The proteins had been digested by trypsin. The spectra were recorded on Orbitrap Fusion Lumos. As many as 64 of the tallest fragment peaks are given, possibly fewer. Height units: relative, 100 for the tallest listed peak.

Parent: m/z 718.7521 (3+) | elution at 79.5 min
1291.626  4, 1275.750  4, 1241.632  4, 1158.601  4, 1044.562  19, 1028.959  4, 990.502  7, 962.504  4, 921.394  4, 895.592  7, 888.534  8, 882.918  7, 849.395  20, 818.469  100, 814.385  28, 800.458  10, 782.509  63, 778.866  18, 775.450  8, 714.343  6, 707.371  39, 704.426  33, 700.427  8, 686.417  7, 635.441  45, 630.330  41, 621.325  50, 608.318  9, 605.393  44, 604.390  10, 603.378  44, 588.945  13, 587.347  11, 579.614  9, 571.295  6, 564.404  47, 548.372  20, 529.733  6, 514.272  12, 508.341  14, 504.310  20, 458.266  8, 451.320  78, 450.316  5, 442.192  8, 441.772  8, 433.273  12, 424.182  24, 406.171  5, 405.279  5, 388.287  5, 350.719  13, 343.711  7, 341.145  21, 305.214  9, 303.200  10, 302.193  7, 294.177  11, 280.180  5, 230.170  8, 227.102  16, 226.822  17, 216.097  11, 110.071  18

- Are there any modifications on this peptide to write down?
  Yes. Modification entry: a TMTpro tag on the N-terminus, deamidation on Q7 and a TMTpro tag on K14.

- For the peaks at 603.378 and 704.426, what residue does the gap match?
  Difference 101.048, in line with threonine (T) (residue mass 101.048).

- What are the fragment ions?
  216.097 is internal TN; 227.102 is internal PQ[Deamidated]; 305.214 is intact tag; 341.145 is internal NPQ[Deamidated]; 405.279 is a1; 433.273 is b1; 442.192 is internal TNPQ[Deamidated]; 451.320 is y1; 504.310 is b2; 564.404 is y2; 603.378 is b3; 635.441 is y3; 686.417 is b4-H2O; 704.426 is b4; 782.509 is y4; 800.458 is b5-H2O; 818.469 is b5; 895.592 is y5; 1044.562 is b7; 1158.601 is b8

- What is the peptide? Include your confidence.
  [TMTpro]-QAVTNPQ[Deamidated]NTLFAIK[TMTpro]
Conf.: good, 95%

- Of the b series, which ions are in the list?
  b1, b2, b3, b4, b5, b7 and b8.

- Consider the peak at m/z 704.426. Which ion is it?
  m/z 704.426 is identified as b4, representing the first 4 residues (QAVT), charge 1+.

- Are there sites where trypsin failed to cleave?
  None were missed.

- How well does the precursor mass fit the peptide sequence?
  Computed m/z 718.7520, giving +0.1 ppm error.